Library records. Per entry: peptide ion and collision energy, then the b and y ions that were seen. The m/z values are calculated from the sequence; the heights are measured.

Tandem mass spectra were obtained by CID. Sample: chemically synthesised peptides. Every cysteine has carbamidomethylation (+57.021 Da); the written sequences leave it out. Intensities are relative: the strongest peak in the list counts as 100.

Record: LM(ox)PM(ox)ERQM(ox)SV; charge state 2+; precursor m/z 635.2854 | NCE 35
<p m="261.127" h="20"/> [b2], <p m="352.154" h="1"/> [y3], <p m="505.215" h="100"/> [b4], <p m="533.230" h="10"/> [b8++], <p m="576.746" h="9"/> [b9++],
<p m="578.743" h="5"/> [y9++], <p m="765.356" h="2"/> [y6], <p m="790.359" h="1"/> [b6], <p m="918.417" h="2"/> [b7], <p m="1009.444" h="91"/> [y8]

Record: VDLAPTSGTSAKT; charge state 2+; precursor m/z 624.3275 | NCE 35
<p m="215.103" h="2"/> [b2], <p m="248.160" h="2"/> [y2], <p m="328.187" h="15"/> [b3], <p m="399.224" h="23"/> [b4], <p m="406.230" h="2"/> [y4],
<p m="425.219" h="10"/> [y9++], <p m="460.738" h="2"/> [y10++], <p m="496.277" h="1"/> [b5], <p m="507.277" h="1"/> [y5], <p m="517.280" h="7"/> [y11++],
<p m="564.299" h="5"/> [y6], <p m="574.793" h="2"/> [y12++], <p m="597.324" h="4"/> [b6], <p m="651.331" h="3"/> [y7], <p m="684.356" h="2"/> [b7],
<p m="752.378" h="2"/> [y8], <p m="842.425" h="2"/> [b9], <p m="849.431" h="100"/> [y9], <p m="920.468" h="14"/> [y10], <p m="1000.495" h="6"/> [b11],
<p m="1033.552" h="5"/> [y11]

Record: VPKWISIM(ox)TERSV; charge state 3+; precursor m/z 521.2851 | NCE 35
<p m="197.128" h="3"/> [b2], <p m="296.158" h="3"/> [y5++], <p m="325.223" h="1"/> [b3], <p m="356.213" h="2"/> [b6++], <p m="361.219" h="25"/> [y3],
<p m="369.676" h="26"/> [y6++], <p m="412.755" h="13"/> [b7++], <p m="426.218" h="16"/> [y7++], <p m="469.734" h="15"/> [y8++], <p m="486.273" h="18"/> [b8++],
<p m="490.262" h="17"/> [y4], <p m="536.797" h="1"/> [b9++], <p m="591.310" h="53"/> [y5], <p m="601.318" h="3"/> [b10++], <p m="619.316" h="5"/> [y10++],
<p m="624.387" h="16"/> [b5], <p m="679.368" h="8"/> [b11++], <p m="683.363" h="41"/> [y11++], <p m="711.419" h="16"/> [b6], <p m="722.884" h="75"/> [b12++],
<p m="731.890" h="100"/> [y12++], <p m="738.345" h="36"/> [y6], <p m="824.503" h="16"/> [b7], <p m="851.429" h="1"/> [y7], <p m="938.461" h="2"/> [y8]

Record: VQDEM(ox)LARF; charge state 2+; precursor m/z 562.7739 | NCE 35
<p m="166.086" h="1"/> [y1], <p m="228.134" h="26"/> [b2], <p m="322.187" h="36"/> [y2], <p m="343.161" h="7"/> [b3], <p m="391.697" h="2"/> [y6++],
<p m="393.224" h="19"/> [y3], <p m="472.204" h="5"/> [b4], <p m="480.234" h="85"/> [b8++], <p m="506.309" h="12"/> [y4], <p m="513.240" h="22"/> [y8++],
<p m="619.239" h="4"/> [b5], <p m="653.344" h="11"/> [y5], <p m="732.323" h="12"/> [b6], <p m="782.387" h="13"/> [y6], <p m="803.360" h="14"/> [b7],
<p m="897.413" h="100"/> [y7], <p m="959.461" h="3"/> [b8], <p m="1025.472" h="2"/> [y8]